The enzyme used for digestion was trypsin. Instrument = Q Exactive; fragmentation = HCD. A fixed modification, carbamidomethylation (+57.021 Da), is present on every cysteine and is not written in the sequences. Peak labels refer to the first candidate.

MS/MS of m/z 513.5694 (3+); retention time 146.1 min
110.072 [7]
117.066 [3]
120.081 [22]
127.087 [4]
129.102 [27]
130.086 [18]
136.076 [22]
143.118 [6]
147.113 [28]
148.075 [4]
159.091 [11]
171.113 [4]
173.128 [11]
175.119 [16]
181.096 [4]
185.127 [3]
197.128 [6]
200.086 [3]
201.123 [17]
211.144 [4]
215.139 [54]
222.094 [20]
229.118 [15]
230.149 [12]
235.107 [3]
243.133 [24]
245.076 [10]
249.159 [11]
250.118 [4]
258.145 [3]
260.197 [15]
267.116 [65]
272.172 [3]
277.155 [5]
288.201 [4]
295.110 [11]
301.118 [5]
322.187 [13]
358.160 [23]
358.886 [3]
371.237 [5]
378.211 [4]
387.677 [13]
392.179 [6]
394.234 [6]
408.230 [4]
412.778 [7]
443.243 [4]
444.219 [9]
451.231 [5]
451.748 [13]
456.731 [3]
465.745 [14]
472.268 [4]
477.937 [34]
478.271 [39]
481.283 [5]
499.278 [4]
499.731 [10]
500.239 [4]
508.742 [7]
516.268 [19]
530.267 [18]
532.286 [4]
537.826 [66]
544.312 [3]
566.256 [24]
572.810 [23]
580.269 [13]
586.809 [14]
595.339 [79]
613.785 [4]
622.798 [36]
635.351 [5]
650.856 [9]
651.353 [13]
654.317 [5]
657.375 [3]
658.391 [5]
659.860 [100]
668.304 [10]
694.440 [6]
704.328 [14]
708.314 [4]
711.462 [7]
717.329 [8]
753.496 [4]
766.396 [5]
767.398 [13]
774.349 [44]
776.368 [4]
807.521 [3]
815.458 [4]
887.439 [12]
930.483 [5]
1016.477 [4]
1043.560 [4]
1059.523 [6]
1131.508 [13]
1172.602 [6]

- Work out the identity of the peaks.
  110.072 imm H, 120.081 imm F, 136.076 imm Y, 175.119 y1, 267.116 a2, 295.110 b2, 322.187 y2, 358.160 LDE internal, 387.677 y6 2+, 392.179 YLD internal, 444.219 y7 2+, 451.231 y3, 508.742 y8 2+, 566.256 y9 2+, 580.269 y4, 622.798 y10 2+, 704.328 y11 2+, 717.329 y5, 774.349 y6, 887.439 y7, 1016.477 y8, 1131.508 y9

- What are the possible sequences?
  MYLDEIGHEEFR
Probability: 0.99

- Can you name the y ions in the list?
  y1, y2, y3, y4, y5, y6, y7, y8, y9, y10 and y11.

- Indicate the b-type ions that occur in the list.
  b2.